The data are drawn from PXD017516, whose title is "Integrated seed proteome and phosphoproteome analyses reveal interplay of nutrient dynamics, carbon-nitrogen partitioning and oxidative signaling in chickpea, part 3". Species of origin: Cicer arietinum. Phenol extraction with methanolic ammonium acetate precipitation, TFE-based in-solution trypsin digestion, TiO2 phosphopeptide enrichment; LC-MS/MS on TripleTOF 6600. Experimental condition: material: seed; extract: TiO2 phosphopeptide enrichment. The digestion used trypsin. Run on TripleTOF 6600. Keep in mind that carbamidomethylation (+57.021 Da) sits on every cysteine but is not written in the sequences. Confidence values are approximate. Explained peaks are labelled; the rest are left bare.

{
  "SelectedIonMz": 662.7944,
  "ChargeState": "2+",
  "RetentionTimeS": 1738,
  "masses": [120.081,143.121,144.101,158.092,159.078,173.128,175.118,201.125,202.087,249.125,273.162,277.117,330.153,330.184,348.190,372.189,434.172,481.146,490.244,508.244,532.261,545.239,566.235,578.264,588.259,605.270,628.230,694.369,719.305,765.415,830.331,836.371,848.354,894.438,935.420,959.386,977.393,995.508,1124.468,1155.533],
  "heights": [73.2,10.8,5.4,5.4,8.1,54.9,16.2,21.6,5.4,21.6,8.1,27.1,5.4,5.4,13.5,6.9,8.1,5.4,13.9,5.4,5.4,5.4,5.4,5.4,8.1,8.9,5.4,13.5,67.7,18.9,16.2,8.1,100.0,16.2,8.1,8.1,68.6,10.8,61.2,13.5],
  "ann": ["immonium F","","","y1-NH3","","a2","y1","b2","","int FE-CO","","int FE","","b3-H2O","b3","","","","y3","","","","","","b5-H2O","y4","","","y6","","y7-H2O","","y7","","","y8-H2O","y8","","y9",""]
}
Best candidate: SLFEEGGDWER, probability 99%
Monoisotopic mass: 1323.5731 Da | Precursor error: +0.8 ppm | Cleavages seen: 7 of 10 | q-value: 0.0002 | From protein: 26S proteasome regulatory subunit RPN7 (LOC101492751, A0A1S2Z6B2) | Position in protein: 162-172 | Protein's organism: Cicer arietinum | Precursor neutral mass: 1323.574 Da | Residues whose order the peaks leave open: S1-L2, W9-E10